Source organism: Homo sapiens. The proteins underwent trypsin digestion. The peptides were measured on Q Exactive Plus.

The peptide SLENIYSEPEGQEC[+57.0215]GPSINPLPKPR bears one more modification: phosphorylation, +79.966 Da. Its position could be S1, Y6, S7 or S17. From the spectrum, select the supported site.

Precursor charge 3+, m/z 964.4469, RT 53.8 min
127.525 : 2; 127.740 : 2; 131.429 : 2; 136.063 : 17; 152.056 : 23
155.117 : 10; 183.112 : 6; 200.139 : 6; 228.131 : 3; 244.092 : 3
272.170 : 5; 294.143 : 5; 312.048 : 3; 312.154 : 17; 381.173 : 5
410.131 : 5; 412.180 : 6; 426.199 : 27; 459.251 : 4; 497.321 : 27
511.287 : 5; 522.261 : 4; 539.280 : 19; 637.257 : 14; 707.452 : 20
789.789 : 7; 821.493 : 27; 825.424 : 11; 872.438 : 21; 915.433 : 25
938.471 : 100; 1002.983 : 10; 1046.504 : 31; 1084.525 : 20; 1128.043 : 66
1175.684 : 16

So it is S1: S[+79.9663]LENIYSEPEGQEC[+57.0215]GPSINPLPKPR. Evidence: b3 at 410.131, b5 at 637.257 and y20++ at 1128.043. Fits S1. Does not fit Y6. A fit to b5 at 637.257, y19++ at 1046.504 and y20++ at 1128.043 is obtained with S1 and not with S7. Judged by y17++ at 938.471, y19++ at 1046.504 and y20++ at 1128.043, the fit is to S1 and not to S17.

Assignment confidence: 99%
Fragment assignments: {"y2 +PR": 272.170, "y4 +PK": 497.321, "y6 +PL": 707.452, "y7 +N": 821.493, "y11": 1175.684, "y15++": 825.424, "y17++ +PE": 938.471, "y18++ +E": 1002.983, "y19++ +S": 1046.504, "y20++ +Y": 1128.043, "b3 +S[+79.9663]LE": 410.131, "b5 +NI": 637.257, "b2-H3PO4": 183.112, "b3-H3PO4": 312.154, "b4-H3PO4": 426.199, "b5-H3PO4": 539.280, "int. NI-CO": 200.139, "int. NI": 228.131, "int. EN": 244.092, "int. PEGQ": 412.180}